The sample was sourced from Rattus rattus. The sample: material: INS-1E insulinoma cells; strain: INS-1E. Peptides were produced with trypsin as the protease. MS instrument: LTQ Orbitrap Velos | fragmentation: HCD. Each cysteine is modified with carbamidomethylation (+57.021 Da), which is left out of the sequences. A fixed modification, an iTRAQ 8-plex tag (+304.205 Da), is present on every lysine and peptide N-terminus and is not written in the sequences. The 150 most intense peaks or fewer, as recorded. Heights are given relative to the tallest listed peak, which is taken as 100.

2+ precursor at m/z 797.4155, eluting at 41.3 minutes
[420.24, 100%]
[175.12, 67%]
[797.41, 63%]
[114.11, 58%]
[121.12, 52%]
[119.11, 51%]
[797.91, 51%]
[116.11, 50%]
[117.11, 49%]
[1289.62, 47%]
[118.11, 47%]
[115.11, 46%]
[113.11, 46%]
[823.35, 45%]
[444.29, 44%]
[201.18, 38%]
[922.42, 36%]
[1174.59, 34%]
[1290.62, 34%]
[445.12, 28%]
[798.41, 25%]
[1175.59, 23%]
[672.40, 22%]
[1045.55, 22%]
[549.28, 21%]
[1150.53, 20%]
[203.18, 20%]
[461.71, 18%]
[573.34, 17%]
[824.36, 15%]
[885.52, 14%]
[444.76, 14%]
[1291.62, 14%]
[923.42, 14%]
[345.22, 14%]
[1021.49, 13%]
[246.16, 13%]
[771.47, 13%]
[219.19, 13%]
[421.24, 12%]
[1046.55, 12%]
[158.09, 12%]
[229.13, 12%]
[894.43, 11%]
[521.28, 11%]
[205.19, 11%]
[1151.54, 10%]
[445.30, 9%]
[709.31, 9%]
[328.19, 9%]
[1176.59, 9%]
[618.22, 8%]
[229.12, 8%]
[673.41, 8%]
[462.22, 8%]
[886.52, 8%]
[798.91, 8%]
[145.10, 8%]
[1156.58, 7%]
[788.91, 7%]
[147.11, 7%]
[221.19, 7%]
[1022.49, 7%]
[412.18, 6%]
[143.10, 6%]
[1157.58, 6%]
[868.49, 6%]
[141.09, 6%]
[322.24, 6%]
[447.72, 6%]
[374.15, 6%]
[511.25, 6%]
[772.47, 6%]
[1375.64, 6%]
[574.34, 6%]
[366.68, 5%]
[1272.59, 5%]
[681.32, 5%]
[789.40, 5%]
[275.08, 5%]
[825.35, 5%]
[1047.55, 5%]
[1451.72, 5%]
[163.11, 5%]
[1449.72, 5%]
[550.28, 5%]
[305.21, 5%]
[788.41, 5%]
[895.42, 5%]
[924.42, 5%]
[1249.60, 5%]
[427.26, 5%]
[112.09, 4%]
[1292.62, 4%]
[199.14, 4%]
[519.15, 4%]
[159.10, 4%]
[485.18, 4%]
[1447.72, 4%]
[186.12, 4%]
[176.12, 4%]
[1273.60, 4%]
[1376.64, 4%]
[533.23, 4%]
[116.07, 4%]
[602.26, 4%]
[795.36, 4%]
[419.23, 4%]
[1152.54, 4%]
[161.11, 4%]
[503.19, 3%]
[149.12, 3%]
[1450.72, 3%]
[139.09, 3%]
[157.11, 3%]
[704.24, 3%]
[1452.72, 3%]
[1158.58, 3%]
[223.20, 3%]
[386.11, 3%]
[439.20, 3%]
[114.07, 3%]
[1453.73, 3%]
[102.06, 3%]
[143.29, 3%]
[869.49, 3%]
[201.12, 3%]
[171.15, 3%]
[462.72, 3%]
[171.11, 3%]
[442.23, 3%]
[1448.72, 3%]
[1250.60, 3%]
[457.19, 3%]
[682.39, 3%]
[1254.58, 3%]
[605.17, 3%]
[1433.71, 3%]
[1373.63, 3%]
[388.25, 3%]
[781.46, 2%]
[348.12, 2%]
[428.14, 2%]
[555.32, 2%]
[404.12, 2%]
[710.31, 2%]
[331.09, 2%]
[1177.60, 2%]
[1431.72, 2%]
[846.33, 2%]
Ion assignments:
- y1, 175.12
- y2, 246.16
- y3, 345.22
- y4, 444.29
- y5, 573.34
- y6, 672.40
- y7, 771.47
- y8, 885.52
- y9, 1045.55
- y10, 1174.59
- b1, 420.24
- b2, 549.28
- b3, 709.31
- b4, 823.35
- b5, 922.42
- b6, 1021.49
- b7, 1150.53
- b8, 1249.60
- y1-18, 157.11
- y1-17, 158.09
- y2-17, 229.13
- y5-18, 555.32
- y8-17, 868.49
- y10-18, 1156.58
- a2, 521.28
- a3, 681.32
- a4, 795.36
- a5, 894.43
- p-18^2, 788.41
- p-17^2, 788.91
- p^2, 797.41
- int VA, 171.11
- int VV-28, 171.15
- int VV, 199.14
- int VE-28, 201.12
- int VE, 229.12
- int CN, 275.08
- int VVE, 328.19
- int CNV, 374.15
- int ECN-18, 386.11
- int ECN, 404.12
- int VVEV, 427.26
- int NVVE, 442.23
- int ECNV, 503.19
- immonium E, 102.06
- immonium R-17, 112.09
- cleaved tag, 305.21
- reporter, 113.11
- reporter, 114.11
- reporter, 115.11
- reporter, 116.11
- reporter, 117.11
- reporter, 118.11
- reporter, 119.11
- reporter, 121.12
- y1 M+1, 176.12
- b1 M+1, 421.24
- y4 M+1, 445.30
- b2 M+1, 550.28
- y5 M+1, 574.34
- y6 M+1, 673.41
- b3 M+1, 710.31
- y7 M+1, 772.47
- p-17^2 M+1, 789.40
- p^2 M+1, 797.91
- p^2 M+2, 798.41
- p^2 M+3, 798.91
- b4 M+1, 824.36
- b4 M+2, 825.35
- y8-17 M+1, 869.49
- y8 M+1, 886.52
- a5 M+1, 895.42
- b5 M+1, 923.42
- b5 M+2, 924.42
- b6 M+1, 1022.49
- y9 M+1, 1046.55
- y9 M+2, 1047.55
- b7 M+1, 1151.54
- b7 M+2, 1152.54
- y10-18 M+1, 1157.58
- y10-18 M+2, 1158.58
- y10 M+1, 1175.59
- y10 M+2, 1176.59
- y10 M+3, 1177.60
- b8 M+1, 1250.60
Proposed peptide: DECNVVEVVAR
Chance of being right: 99%
Competing matches: none
Molecular formula: C59[13C]7H112N19[15N]O23S | Calculated monoisotopic mass: 1592.8135 Da | Mass error: +1.8 ppm | Bond coverage: 10 of 10 | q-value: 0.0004 | Observed mass: 1592.816 Da | Residues the ladder does not order: none